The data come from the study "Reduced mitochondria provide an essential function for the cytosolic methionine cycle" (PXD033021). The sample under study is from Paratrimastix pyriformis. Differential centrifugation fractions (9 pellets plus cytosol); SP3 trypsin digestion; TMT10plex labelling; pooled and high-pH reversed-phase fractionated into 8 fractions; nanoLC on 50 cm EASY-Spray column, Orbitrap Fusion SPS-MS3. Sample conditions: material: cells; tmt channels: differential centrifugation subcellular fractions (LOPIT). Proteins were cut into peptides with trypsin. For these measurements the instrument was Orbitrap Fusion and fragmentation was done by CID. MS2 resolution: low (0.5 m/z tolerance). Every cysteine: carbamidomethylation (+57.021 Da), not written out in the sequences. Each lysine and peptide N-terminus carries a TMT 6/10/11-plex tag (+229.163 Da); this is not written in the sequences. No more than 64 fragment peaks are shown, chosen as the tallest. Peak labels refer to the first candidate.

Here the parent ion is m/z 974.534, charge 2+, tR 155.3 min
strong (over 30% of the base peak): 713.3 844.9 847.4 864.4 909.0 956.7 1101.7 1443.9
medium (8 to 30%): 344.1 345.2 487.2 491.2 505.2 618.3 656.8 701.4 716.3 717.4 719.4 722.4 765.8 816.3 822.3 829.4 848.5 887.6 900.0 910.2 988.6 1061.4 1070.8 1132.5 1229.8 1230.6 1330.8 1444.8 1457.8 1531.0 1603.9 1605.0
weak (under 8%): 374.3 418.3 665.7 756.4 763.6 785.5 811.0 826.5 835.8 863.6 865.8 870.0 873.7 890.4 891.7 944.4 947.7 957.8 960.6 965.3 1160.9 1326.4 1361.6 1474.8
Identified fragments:
  418.3 y5
  505.2 y6
  618.3 y7
  719.4 y8
  847.4 y9
  1061.4 y11
  1132.5 y12
  1457.8 y15
  1605.0 y16
  344.1 b1
  491.2 b2
  717.4 b4
  816.3 b5
  887.6 b6
  988.6 b7
  1101.7 b8
  1229.8 b9
  1330.8 b10
  1443.9 b11
  1531.0 b12
  487.2 y6-H2O
  701.4 y8-H2O
  829.4 y9-H2O
  848.5 y9 13C
  1230.6 b9 13C
  1444.8 b11 13C
Proposed sequence: NFPEVATIQTLSGTGAL - near certain
Modifications: only the fixed ones
Elemental formula: C84[13C]4H143N20[15N]O28
Explained intensity: 49%
Bonds covered: 11 of 16
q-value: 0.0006
Protein match: Aspartate aminotransferase (PAPYR_930, A0ABQ8UXL7)
Residues: 102-118
Organism: Paratrimastix pyriformis
Precursor neutral mass: 1947.053 Da
Specificity: one end was not made by the enzyme